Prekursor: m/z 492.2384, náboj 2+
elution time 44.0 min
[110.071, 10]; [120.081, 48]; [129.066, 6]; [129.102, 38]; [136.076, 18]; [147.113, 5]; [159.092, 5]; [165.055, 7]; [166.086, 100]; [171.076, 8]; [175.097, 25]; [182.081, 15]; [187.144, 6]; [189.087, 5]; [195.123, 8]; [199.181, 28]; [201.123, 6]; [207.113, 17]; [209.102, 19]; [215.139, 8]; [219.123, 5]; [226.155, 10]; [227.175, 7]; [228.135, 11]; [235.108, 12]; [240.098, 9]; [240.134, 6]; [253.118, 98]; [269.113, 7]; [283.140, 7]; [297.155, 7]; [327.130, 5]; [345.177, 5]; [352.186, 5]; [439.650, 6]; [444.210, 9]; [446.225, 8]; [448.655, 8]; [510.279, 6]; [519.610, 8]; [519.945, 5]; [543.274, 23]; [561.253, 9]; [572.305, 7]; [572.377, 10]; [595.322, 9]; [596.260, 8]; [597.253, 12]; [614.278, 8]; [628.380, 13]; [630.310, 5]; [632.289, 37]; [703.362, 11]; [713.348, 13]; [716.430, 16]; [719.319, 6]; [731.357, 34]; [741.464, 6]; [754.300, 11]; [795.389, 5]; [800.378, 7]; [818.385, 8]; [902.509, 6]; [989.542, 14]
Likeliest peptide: STKEDAVSF
Assignment confidence: 99%
Elemental formula: C42H66N10O17
Error: +1.5 ppm
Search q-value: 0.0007
Taxon: Homo sapiens
Stretches of unproven order: S1-T2, K3-E4
Assigned peaks:
[110.071, 10] (?); [120.081, 48] (imm F); [129.066, 6] (?); [129.102, 38] (?); [136.076, 18] (?); [147.113, 5] (?); [159.092, 5] (?); [165.055, 7] (?); [166.086, 100] (y1+); [171.076, 8] (b2-H2O+); [175.097, 25] (?); [182.081, 15] (?); [187.144, 6] (?); [189.087, 5] (b2+); [195.123, 8] (?); [199.181, 28] (?); [201.123, 6] (?); [207.113, 17] (?); [209.102, 19] (?); [215.139, 8] (?); [219.123, 5] (?); [226.155, 10] (?); [227.175, 7] (?); [228.135, 11] (?); [235.108, 12] (y2-H2O+); [240.098, 9] (?); [240.134, 6] (?); [253.118, 98] (y2+); [269.113, 7] (?); [283.140, 7] (?); [297.155, 7] (?); [327.130, 5] (?); [345.177, 5] (?); [352.186, 5] (y3+); [439.650, 6] (?); [444.210, 9] (internal KEDA); [446.225, 8] (b4+); [448.655, 8] (?); [510.279, 6] (?); [519.610, 8] (?); [519.945, 5] (?); [543.274, 23] (?); [561.253, 9] (b5+); [572.305, 7] (?); [572.377, 10] (?); [595.322, 9] (?); [596.260, 8] (?); [597.253, 12] (?); [614.278, 8] (b6-H2O+); [628.380, 13] (?); [630.310, 5] (?); [632.289, 37] (b6+); [703.362, 11] (a7+); [713.348, 13] (b7-H2O+); [716.430, 16] (?); [719.319, 6] (?); [731.357, 34] (b7+); [741.464, 6] (?); [754.300, 11] (?); [795.389, 5] (y7+); [800.378, 7] (b8-H2O+); [818.385, 8] (b8+); [902.509, 6] (?); [989.542, 14] (?)

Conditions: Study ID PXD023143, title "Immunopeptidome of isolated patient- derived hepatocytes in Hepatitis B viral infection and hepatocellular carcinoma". Source organism: Homo sapiens. A protease was not used on the sample before the peptides were measured. The spectra come from Orbitrap Fusion Lumos, and fragmentation was by HCD.